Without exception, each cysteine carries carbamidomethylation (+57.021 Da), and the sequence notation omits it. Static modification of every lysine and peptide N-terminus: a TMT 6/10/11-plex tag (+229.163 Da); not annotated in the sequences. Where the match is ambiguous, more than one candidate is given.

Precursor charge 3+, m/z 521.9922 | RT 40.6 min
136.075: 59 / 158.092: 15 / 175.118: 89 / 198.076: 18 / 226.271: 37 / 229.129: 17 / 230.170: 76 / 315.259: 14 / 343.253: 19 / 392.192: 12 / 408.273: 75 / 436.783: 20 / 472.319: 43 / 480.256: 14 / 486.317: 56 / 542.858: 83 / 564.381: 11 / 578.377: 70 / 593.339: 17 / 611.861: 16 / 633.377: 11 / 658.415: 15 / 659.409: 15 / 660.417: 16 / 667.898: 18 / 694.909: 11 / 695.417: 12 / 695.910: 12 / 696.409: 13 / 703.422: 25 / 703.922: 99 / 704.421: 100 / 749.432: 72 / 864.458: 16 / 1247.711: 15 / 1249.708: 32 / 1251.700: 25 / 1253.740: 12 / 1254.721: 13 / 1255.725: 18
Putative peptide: LKDGVLAYAR
Probability: 0.99
Competing matches: -
Modified residues: only the fixed ones
Calculated mass: 1562.9550 Da
Mass error: -0.2 ppm
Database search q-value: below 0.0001
Protein match: Protein RRP5 homolog (PDCD11, Q14690)
Protein positions: 386-395
Observed mass: 1562.955 Da
Order not shown by the fragments: Y8-A9
Annotation: 136.075 is imm Y, 158.092 is y1-NH3, 175.118 is y1, 229.129 is y2-NH3, 230.170 is tag ion, 315.259 is a1, 343.253 is b1, 392.192 is y3-NH3, 408.273 is b3++, 436.783 is b4++, 480.256 is y4, 486.317 is b5++, 542.858 is b6++, 578.377 is b7++, 593.339 is y5, 749.432 is y7, 864.458 is y8

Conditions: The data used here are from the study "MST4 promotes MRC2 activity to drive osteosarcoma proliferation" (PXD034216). The sample material stems from Homo sapiens. The digestion used trypsin. Mass spectrometer Orbitrap Fusion, fragmentation HCD.